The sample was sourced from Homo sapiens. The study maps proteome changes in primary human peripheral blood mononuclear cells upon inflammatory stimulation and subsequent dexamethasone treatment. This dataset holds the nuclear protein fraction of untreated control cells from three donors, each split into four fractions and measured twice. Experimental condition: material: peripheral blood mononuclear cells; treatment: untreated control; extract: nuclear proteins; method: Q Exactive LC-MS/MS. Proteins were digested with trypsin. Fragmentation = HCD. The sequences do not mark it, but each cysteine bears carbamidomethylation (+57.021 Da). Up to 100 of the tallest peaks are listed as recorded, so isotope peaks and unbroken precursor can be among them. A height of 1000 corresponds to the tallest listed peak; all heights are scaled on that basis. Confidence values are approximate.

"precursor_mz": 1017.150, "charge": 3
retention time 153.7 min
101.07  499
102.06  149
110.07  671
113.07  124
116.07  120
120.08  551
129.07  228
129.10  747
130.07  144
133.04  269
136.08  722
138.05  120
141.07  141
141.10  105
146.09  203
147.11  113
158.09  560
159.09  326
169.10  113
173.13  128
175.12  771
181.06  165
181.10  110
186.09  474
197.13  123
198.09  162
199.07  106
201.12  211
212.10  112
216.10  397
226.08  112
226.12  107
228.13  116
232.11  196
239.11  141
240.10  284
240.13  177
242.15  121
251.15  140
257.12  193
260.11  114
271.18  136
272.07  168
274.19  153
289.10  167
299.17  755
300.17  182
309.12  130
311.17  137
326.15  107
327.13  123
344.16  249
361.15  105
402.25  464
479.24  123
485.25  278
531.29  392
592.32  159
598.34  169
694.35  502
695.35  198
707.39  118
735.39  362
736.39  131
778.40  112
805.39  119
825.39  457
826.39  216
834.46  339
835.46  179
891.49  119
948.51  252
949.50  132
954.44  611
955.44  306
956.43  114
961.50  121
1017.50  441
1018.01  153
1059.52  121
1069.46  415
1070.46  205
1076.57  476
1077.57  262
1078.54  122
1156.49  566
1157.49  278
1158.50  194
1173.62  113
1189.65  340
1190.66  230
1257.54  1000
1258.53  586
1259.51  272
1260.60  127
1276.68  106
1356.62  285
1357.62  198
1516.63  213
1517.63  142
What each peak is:
101.07	immonium Q
102.06	immonium E
110.07	immonium H
133.04	immonium C(cam)
136.08	immonium Y
158.09	a2
159.09	immonium W
173.13	internal-LS-CO
175.12	y1
186.09	b2
198.09	internal-SQ-H2O
201.12	internal-LS
216.10	internal-SQ
228.13	internal-QV
232.11	internal-CV-CO
242.15	internal-QL
251.15	internal-LH
257.12	internal-QQ
260.11	internal-CV
271.18	a3
274.19	y2
289.10	internal-QC
299.17	b3
300.17	internal-LW
326.15	internal-SQQ-H2O
344.16	internal-SQQ
402.25	y3
479.24	internal-HVNQ
485.25	b4
531.29	y4
598.34	b5
694.35	y5
695.35	y5 13C
707.39	a6
735.39	b6
825.39	y6
834.46	b7
835.46	b7 13C
948.51	b8
954.44	y7
955.44	y7 13C
956.43	y7 13C2
1069.46	y8
1070.46	y8 13C
1076.57	b9
1077.57	b9 13C
1156.49	y9
1157.49	y9 13C
1158.50	y9 13C2
1189.65	b10
1190.66	b10 13C
1257.54	y10
1276.68	b11
1356.62	y11
1357.62	y11 13C
1516.63	y12
1517.63	y12 13C
Interpretation: NALWLHVNQLSQQCVTSDEMYEQVR as its M+1 isotope
Assignment confidence: very likely
Explained intensity: 69%
Bond coverage: 22 of 24
From protein: Proline-serine-threonine phosphatase-interacting protein 2 (PSTPIP2, Q9H939)
Residues: 229-253
Protein's organism: Homo sapiens
Observed mass: 3048.428 Da (M+1 peak)